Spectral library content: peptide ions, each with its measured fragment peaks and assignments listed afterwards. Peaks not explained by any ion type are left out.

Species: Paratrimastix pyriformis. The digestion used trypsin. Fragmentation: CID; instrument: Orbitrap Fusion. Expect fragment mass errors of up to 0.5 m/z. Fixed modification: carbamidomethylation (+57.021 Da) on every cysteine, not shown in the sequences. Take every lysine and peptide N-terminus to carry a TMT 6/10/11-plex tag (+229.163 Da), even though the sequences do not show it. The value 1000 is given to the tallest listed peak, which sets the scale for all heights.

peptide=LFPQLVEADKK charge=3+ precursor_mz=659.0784
{315.35, 94} a1|{343.32, 287} b1|{367.21, 852} y2++|{376.34, 132} y1|
{460.38, 326} y4++|{462.28, 103} a2|{490.33, 417} b2|{491.32, 44} b2 iso1|
{574.45, 113} y6++|{715.43, 144} b4|{733.44, 124} y2|{743.52, 1000} y9++|
{817.02, 605} y10++|{828.56, 132} b5|{829.65, 35} b5 iso1|{909.62, 873} b6-H2O|
{919.66, 95} y4|{1048.76, 71} y5|{1056.80, 128} b7|{1242.92, 325} b9 or y7-H2O
Match confidence: secure

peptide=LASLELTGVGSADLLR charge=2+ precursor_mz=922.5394
{401.49, 491} y3|{414.31, 438} b2|{473.39, 269} a3|{501.14, 535} b3|
{587.25, 438} y5|{614.35, 462} b4|{615.35, 237} b4 iso1|{674.18, 239} y6|
{715.95, 278} y14++|{731.46, 616} y7|{743.39, 1000} b5|{744.29, 417} b5 iso1|
{856.53, 512} b6|{857.36, 261} b6 iso1|{887.18, 753} y9|{887.98, 412} y9 iso1|
{913.75, 979} parent-H2O++|{957.54, 421} b7|{988.45, 467} y10|{996.60, 513} b8-H2O|
{1101.61, 598} y11|{1113.75, 457} b9|{1230.69, 660} y12|{1231.76, 433} y12 iso1|
{1430.84, 326} y14|{1501.94, 333} y15
Match confidence: secure

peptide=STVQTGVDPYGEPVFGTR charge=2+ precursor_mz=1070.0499
{317.29, 22} b1|{400.28, 16} b2-H2O|{418.23, 47} b2|{517.37, 95} b3|
{518.38, 16} b3 iso1|{645.39, 88} b4|{646.36, 27} b4 iso1|{676.38, 165} y6|
{677.42, 91} y6 iso1|{746.33, 41} b5|{803.41, 54} b6|{804.43, 27} b6 iso1|
{902.53, 94} b7|{903.54, 35} b7 iso1|{999.60, 41} b8-H2O|{1000.62, 53} b8-NH3|
{1001.76, 16} b8-NH3 iso1|{1017.61, 1000} b8|{1018.67, 656} b8 iso1|{1104.68, 22} y10-H2O|
{1105.57, 25} y10-NH3|{1106.52, 16} y10-NH3 iso1|{1122.69, 968} y10|{1123.63, 857} y10 iso1|
{1277.68, 17} b10|{1278.79, 15} b10 iso1|{1334.70, 15} b11|{1393.73, 41} y13|
{1463.87, 77} b12|{1494.80, 24} y14|{1622.92, 26} y15
Match confidence: secure

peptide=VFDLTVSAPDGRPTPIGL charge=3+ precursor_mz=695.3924
{399.28, 102} y4|{452.81, 143} b6++|{496.29, 176} b7++|{512.03, 888} y10++|
{531.93, 268} b8++|{547.59, 191} y11++|{590.89, 199} y12++|{597.34, 208} y6|
{598.34, 86} y6 iso1|{704.44, 126} b4|{744.26, 239} b12++|{843.81, 565} b14++|
{948.90, 529} b16++|{973.54, 122} b7-H2O|{974.66, 69} b7-H2O iso1|{1022.64, 1000} y10|
{1023.69, 745} y10 iso1|{1062.54, 155} b8|{1063.46, 123} b8 iso1|{1180.58, 67} y12|
{1181.65, 42} y12 iso1
Match confidence: secure

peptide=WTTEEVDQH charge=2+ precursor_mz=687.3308
{266.20, 70} y2-H2O|{267.17, 154} y2-NH3|{284.21, 68} y2|{399.19, 85} y3|
{416.32, 64} b1|{498.30, 63} y4|{517.27, 25} b2|{618.38, 58} b3|
{678.50, 865} parent-H2O++|{747.38, 150} b4|{756.37, 30} y6|{857.43, 32} y7|
{876.44, 345} b5|{975.65, 297} b6|{1072.59, 24} b7-H2O|{1073.55, 17} b7-H2O iso1|
{1090.71, 1000} b7|{1190.70, 65} a8|{1200.61, 29} b8-H2O|{1218.73, 962} b8
Match confidence: secure